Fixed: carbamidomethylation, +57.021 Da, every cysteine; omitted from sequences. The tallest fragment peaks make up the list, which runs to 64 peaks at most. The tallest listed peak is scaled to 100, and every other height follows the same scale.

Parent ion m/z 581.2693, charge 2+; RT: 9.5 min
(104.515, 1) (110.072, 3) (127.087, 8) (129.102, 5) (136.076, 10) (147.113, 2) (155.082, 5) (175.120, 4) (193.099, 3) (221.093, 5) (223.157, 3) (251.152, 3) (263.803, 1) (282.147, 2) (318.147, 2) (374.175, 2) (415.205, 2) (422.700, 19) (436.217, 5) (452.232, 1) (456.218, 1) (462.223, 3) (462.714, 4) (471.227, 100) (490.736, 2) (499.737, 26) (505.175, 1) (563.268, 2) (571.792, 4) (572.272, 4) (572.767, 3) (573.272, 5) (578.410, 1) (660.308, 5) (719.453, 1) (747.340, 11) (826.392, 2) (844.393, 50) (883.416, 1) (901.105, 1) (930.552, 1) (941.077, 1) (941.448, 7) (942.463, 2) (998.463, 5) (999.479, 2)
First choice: YGPPSSHSSSR
Estimated confidence: very strong
Modified residues: none
Chemical formula: C48H72N16O18
Cleavages seen: 8 of 10
Protein's organism: Homo sapiens
Order taken from the database: none
Fragment ions:
- immonium H, 110.07
- internal GP-CO, 127.09
- immonium Y, 136.08
- internal GP, 155.08
- y1, 175.12
- a2, 193.10
- b2, 221.09
- internal PPS, 282.15
- b3, 318.15
- y7++, 374.18
- y8++, 422.70
- y4, 436.22
- y9-H2O++, 462.22
- y9-NH3++, 462.71
- y9++, 471.23
- y10-H2O++, 490.74
- y10++, 499.74
- y5, 573.27
- y6, 660.31
- y7, 747.34
- y8, 844.39
- y9, 941.45
- y10, 998.46

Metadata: Taxonomy: Homo sapiens. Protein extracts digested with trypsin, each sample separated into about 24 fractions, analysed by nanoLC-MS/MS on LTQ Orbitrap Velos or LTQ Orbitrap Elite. The technique used to fragment the peptides was HCD.